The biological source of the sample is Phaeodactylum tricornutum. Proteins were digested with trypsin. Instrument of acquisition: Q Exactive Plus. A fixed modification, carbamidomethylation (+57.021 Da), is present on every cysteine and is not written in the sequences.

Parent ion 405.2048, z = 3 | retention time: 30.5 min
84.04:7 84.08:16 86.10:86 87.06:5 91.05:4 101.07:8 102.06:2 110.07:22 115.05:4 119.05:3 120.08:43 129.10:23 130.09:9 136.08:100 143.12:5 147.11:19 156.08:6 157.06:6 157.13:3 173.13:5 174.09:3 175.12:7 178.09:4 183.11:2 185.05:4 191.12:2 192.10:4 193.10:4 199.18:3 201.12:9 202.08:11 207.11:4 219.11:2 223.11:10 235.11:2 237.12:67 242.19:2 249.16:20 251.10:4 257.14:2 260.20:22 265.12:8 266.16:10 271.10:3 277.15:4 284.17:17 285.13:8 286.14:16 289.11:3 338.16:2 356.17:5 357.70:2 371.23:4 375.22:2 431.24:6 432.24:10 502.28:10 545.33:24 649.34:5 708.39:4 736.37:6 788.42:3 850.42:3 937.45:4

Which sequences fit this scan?
LYSNSFAFHK - high

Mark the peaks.
immonium Y 136.08
immonium L/I 86.10
immonium F 120.08
y(1)-H2O 129.10
immonium H 110.07
a(2) 249.16
y(1) 147.11
y(2) 284.17
immonium K-NH3 84.08
int. SN 202.08
y(4) 502.28
int. YS-CO 223.11
y(2)-H2O 266.16
y(1)-NH3 130.09
int. FH 285.13
y(3) 431.24
y(6) 736.37
int. AFH 356.17
immonium N 87.06
y(5) 649.34
int. YS 251.10
b(2) 277.15
int. SF-CO 207.11
y(8) 937.45
int. SNS-H2O 271.10
int. SN-CO 174.09
y(7) 850.42
int. SNS 289.11
int. FA 219.11
int. FA-CO 191.12
int. FH-CO 257.14
int. SF 235.11

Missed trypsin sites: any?
Zero.

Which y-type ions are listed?
y1, y2, y3, y4, y5, y6, y7 and y8.

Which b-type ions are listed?
b2.

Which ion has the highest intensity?
m/z 136.08 is assigned as immonium Y, that is, the immonium ion of tyrosine.